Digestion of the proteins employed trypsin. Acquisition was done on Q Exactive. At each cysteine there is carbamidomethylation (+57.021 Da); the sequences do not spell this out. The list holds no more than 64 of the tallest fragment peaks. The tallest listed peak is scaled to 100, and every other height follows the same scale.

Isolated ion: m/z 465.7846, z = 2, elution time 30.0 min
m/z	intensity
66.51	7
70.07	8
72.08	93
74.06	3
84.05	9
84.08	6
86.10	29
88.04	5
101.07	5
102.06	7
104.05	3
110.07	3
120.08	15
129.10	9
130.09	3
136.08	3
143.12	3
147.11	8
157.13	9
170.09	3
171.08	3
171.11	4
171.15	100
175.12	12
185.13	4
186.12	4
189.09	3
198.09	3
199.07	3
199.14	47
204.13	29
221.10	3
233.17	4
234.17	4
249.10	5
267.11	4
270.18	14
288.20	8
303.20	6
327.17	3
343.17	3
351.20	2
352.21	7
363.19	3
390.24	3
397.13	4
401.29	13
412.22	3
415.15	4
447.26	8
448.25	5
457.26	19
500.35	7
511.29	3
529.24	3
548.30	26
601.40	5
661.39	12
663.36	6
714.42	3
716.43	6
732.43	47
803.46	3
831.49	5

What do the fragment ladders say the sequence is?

Precursor record: m/z 465.7846 | charge 2+ | neutral mass 929.555 Da.

In the y series, reading runs from the C-terminus and begins at water plus a proton (19.018):
y1 147.11: +128.09 = K
y2 204.13: +57.02 = G
y3 303.20: +99.07 = V
y4 390.24: +87.04 = S
y5 447.26: +57.02 = G
y6 548.30: +101.04 = T
y7 661.39: +113.09 = L/I
y8 732.43: +71.04 = A
y9 831.49: +99.06 = V
Delta (MH+ - last y): 99.07 = V

b series, read from the N-terminus, beginning at a proton (1.007):
b2 199.14: +198.13 = maybe V + V
b3 270.18: +71.04 = A

The sequence assigned to this spectrum is VVAITGSVGK, and its computed mass is 929.555 Da. The ladders do not distinguish L from I.

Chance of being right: 99%
Assigned peaks:
147.11 → y1
204.13 → y2
303.20 → y3
390.24 → y4
447.26 → y5
548.30 → y6
661.39 → y7
732.43 → y8
831.49 → y9
199.14 → b2
270.18 → b3
129.10 → y1-H2O
130.09 → y1-NH3
186.12 → y2-H2O
714.42 → y8-H2O
171.15 → a2
143.12 → int(VA-CO)
157.13 → int(AI-CO)
171.11 → int(VA)
185.13 → int(AI)
72.08 → imm(V)
74.06 → imm(T)
84.08 → imm(K-NH3)
86.10 → imm(L/I)
Probably co-isolated: QSDTVILR (2+), giving y1 175.12, y2 288.20, y3 401.29, y4 500.35, y5 601.40, y6 716.43, y7 803.46